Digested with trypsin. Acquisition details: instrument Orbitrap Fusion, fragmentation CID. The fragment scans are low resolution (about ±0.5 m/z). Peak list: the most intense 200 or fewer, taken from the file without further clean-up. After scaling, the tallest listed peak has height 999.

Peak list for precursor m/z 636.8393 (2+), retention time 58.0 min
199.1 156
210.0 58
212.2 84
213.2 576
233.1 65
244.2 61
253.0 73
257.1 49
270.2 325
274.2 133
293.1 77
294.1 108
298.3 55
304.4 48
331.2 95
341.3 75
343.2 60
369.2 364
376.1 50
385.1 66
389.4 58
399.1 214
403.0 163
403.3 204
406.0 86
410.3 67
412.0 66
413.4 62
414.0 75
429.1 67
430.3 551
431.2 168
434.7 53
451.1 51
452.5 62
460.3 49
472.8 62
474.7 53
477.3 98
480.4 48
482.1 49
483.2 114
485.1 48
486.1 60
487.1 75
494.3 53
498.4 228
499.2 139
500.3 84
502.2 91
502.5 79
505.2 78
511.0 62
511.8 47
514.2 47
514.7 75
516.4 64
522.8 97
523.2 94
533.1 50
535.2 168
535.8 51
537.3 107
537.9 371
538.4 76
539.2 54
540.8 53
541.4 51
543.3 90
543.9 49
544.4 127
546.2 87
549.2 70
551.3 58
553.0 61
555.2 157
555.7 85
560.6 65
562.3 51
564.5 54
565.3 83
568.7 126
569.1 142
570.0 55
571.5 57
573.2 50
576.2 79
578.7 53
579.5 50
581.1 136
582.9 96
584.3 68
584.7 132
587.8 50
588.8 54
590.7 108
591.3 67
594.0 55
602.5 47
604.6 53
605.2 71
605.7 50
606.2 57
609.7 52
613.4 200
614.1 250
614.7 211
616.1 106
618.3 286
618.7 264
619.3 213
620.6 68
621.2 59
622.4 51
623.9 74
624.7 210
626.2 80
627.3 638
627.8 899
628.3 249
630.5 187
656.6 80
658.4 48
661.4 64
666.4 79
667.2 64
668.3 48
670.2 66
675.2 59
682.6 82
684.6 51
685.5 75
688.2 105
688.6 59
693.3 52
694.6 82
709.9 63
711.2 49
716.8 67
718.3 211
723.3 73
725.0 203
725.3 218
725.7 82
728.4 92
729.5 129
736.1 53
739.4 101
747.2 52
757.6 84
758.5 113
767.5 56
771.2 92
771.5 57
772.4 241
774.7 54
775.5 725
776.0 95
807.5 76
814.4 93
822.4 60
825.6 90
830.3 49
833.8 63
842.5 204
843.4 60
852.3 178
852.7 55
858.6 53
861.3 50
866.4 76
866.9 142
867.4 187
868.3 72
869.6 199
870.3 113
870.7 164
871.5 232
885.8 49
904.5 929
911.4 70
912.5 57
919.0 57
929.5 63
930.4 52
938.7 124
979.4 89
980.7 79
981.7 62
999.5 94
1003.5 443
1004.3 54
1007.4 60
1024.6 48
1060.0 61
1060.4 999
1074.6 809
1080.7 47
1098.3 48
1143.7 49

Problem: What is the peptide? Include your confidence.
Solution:
1. VVAVEGDTVEVR: almost certain

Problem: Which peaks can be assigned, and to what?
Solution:
y2: 274.2
y3: 403.3
y6: 718.3
y7: 775.5
y8: 904.5
y9: 1003.5
y10: 1074.6
y10++: 537.9
b2: 199.1
b3: 270.2
b4: 369.2
b5: 498.4
b6: 555.2
b7: 670.2
b10: 999.5
b6-H2O: 537.3
a4: 341.3
y4 or y9++: 502.2
prec-H2O++: 627.8
y9 M+1: 1004.3

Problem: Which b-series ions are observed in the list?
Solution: b2, b3, b4, b5, b6, b7 and b10.